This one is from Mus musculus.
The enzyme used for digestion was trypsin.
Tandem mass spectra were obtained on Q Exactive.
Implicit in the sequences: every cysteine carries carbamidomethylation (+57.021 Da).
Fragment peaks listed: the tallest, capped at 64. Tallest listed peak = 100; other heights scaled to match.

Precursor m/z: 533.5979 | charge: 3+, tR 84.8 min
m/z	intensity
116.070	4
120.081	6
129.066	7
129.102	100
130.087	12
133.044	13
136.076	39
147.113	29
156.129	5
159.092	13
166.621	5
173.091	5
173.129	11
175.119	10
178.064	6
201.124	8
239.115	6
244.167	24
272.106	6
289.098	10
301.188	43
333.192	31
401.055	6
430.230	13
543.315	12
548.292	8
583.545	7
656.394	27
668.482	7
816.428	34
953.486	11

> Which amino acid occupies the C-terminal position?
K = lysine.

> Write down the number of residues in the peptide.
Residues: 13.

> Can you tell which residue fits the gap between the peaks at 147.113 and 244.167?
Peak-to-peak difference 97.054; matches proline (P), residue mass 97.053.

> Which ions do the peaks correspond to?
147.113 → y1 +K
244.167 → y2 +P
301.188 → y3 +G
430.230 → y4 +E
543.315 → y5 +I
656.394 → y6 +I
816.428 → y7 +C
953.486 → y8 +H
129.102 → y1-H2O
130.087 → y1-NH3
272.106 → b2-NH3
239.115 → internal-TH
289.098 → internal-CQ
133.044 → imm(C(cam))

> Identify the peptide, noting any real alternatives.
KCQQTHCIIEGPK (confident)

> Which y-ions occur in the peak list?
y1, y2, y3, y4, y5, y6, y7 and y8.

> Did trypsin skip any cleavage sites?
The number of missed sites is 1: after K1.

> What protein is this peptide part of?
Mucin-2 (Muc2, Q80Z19), residues 4385 to 4397; the same sequence is also encoded elsewhere (other genes: 1).

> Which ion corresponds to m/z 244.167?
The m/z 244.167 peak is y2, meaning the last 2 residues (PK), charge 1+.